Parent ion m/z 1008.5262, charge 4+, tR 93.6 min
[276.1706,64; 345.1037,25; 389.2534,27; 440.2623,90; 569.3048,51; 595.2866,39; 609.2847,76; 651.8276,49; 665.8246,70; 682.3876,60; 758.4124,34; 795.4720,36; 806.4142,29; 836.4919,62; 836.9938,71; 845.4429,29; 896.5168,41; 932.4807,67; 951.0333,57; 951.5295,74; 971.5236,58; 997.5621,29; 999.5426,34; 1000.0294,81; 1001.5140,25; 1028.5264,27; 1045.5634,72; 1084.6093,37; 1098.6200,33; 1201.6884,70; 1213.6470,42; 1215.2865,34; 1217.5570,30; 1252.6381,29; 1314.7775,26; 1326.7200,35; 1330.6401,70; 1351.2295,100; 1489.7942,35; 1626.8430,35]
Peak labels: y4 (440.2623) | y5 +E (569.3048) | y6 +I (682.3876) | y7 +L (795.4720) | y8 +T (896.5168) | y9 +T (997.5621) | y10 +T (1098.6200) | y11 +D (1213.6470) | y12 +L (1326.7200) | y13 +Y (1489.7942) | y14 +H (1626.8430) | y23(2+) (1351.2295) | y32(3+) (1252.6381) | b2 +FK (276.1706) | b3 +I (389.2534) | b10 (1217.5570) | b10(2+) (609.2847) | b11 +L (1330.6401) | b11(2+) (665.8246) | b14(2+) +PAL (806.4142)
Rank 1: FKIGDQEFDHLPALLEFYKIHYLDTTTLIEPAPR (fairly confident, 90%)
Modifications: none | Calculated monoisotopic mass: 4030.0880 Da | Precursor mass error: -3.1 ppm | Explained intensity: 50% | Protein match: Crk-like protein (CRKL, P46109) | Location: 71-104 | Protein's organism: Homo sapiens

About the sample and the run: Organism(s): Homo sapiens. Sample conditions: strain: HEK293; material: cell lysate; extract: GFP-Trap affinity pull-down. Proteins were proteolysed with trypsin. Instrument: Q Exactive HF-X, HCD.